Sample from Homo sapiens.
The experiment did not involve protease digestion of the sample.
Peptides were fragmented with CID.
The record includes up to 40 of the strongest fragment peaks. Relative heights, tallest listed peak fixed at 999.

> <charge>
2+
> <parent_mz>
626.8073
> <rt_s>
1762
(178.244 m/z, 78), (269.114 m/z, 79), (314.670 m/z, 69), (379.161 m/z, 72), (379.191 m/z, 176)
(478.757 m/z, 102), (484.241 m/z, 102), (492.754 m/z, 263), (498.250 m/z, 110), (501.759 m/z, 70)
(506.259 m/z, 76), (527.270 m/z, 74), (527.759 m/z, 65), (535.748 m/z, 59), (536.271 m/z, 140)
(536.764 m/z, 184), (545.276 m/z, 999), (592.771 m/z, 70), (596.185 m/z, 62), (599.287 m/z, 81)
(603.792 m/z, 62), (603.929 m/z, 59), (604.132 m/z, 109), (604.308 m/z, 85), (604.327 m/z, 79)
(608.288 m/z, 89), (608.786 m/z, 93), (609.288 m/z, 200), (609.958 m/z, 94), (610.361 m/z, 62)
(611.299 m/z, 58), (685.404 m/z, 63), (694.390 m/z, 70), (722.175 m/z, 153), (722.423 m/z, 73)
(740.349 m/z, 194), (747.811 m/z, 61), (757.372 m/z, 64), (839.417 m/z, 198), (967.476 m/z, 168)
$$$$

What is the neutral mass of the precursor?
The calculation (m/z − 1.00728) × 2 returns 1251.600 Da.

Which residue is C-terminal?
Y (tyrosine).

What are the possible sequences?
RRWEEVQSY (prob. 0.99)

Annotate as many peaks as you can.
y2: 269.114
b4^2: 314.670
y3-H2O: 379.161
b5^2: 379.191
b7-NH3^2: 484.241
b7^2: 492.754
b8-H2O^2: 527.270
b8-NH3^2: 527.759
b8^2: 536.271
b5-NH3: 740.349
b5: 757.372
b6-NH3: 839.417
b7-NH3: 967.476